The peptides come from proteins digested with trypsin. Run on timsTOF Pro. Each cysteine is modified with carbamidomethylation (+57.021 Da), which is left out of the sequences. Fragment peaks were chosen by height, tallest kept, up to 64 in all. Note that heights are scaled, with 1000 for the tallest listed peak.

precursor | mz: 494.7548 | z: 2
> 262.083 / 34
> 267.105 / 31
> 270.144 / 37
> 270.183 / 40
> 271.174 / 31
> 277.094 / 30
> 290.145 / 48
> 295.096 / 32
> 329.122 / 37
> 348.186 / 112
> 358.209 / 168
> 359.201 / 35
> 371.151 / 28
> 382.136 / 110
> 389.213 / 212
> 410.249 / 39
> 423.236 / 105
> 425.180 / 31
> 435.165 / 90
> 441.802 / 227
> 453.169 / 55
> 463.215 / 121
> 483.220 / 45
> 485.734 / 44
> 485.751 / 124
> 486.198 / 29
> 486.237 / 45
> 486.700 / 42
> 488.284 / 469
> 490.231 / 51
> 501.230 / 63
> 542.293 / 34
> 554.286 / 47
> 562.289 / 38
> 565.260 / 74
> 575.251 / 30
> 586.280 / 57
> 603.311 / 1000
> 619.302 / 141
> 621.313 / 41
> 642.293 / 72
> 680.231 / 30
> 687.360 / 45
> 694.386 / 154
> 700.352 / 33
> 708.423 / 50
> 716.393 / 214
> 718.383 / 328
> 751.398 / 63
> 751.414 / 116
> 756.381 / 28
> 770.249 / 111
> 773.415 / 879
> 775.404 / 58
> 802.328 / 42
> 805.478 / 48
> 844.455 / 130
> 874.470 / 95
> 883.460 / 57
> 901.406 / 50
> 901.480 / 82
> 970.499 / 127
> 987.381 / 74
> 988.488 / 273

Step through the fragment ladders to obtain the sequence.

The precursor at m/z 494.7548, charge 2+, has a neutral mass of 987.495 Da.

Stepping through the y ions from the C-terminus, beginning from water plus a proton (19.018):
y2 290.145: +271.127 = tentatively D + R, order unknown
y3 389.213: +99.068 = V
y4 488.284: +99.071 = V
y5 603.311: +115.027 = D
y6 716.393: +113.082 = L/I
y7 773.415: +57.022 = G
y8 844.455: +71.040 = A
y9 901.480: +57.025 = G
Step from the final y ion to the whole peptide (MH+): 87.02 = S

Result: SGAGLDVV(271.127 Da), incomplete where a mass is shown. Leu and Ile weigh the same, so both are written L.

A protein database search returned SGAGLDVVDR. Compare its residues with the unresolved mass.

DR accounts for the 271.127 gap (calc. 271.128).
The peptide's calculated mass is 987.499 Da.

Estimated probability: 99%
Assigned peaks:
- y2, 290.145
- y3, 389.213
- b6-H2O, 483.220
- p-H2O(2+), 485.751
- p-NH3(2+), 486.237
- y4, 488.284
- b6, 501.230
- y5-NH3, 586.280
- y5, 603.311
- y6, 716.393
- y7-NH3, 756.381
- y7, 773.415
- y8, 844.455
- y9-H2O, 883.460
- y9, 901.480